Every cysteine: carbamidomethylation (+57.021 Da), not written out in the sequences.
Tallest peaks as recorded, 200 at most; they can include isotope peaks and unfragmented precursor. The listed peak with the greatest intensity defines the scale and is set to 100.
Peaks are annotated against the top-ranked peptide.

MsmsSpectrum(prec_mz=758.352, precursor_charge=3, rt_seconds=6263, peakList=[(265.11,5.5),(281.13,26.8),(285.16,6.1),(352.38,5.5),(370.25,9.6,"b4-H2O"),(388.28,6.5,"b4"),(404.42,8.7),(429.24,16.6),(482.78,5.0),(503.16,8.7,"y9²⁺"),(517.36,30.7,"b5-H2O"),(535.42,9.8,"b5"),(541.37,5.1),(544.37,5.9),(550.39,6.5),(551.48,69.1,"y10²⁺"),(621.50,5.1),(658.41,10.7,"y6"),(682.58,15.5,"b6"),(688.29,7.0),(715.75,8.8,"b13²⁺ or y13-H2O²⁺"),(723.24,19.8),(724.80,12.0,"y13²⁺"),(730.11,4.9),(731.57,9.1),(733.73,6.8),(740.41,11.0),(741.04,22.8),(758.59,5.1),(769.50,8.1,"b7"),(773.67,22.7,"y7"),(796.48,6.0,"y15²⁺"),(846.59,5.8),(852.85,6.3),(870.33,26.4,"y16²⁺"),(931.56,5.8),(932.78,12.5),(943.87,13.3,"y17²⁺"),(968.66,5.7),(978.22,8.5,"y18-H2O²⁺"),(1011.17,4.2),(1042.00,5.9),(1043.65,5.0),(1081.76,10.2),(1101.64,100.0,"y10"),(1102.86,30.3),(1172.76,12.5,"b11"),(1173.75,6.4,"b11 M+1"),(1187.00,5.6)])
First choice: (+43.01)-AVSSFFSGSCVPCADPVAFPK
Match probability: 85%
Explained intensity: 58%
Precursor neutral mass: 2272.034 Da
Order taken from the database: A1-S4, S9-V11, C13-A14, P16-K21

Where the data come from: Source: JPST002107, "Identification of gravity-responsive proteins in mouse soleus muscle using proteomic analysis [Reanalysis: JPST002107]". The analysed material came from Mus musculus. Recorded for this sample: strain: C57BL/6J; material: soleus muscle; treatment: spaceflight. Proteolysis was carried out with trypsin. MS instrument: LTQ Orbitrap Elite. Expect fragment mass errors of up to 0.5 m/z.